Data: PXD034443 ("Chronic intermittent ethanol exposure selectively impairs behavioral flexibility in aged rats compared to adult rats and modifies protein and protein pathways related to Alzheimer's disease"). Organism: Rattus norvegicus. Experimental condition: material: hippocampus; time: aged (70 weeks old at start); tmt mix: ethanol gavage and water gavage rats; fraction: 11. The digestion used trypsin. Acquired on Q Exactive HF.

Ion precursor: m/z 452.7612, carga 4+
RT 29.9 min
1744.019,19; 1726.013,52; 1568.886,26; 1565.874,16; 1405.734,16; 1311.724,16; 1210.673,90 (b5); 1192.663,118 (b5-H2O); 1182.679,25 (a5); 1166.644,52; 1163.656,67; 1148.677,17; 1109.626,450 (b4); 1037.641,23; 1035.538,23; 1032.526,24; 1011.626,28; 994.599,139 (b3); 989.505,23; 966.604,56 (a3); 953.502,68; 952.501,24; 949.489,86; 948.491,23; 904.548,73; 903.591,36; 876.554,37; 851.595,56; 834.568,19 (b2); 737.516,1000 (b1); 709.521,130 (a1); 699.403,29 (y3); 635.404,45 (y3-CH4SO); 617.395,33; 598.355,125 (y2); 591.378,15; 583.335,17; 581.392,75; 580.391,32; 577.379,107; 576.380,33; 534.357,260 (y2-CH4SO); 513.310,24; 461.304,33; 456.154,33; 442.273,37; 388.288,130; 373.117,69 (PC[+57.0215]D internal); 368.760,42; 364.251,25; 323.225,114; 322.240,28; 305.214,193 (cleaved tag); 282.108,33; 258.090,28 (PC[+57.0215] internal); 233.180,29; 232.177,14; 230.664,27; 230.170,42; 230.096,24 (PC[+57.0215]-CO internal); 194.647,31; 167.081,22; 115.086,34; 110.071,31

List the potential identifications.
[+304.2071]-K[+304.2071]PC[+57.0215]DTM[+15.9949]K[+304.2071] (near certain)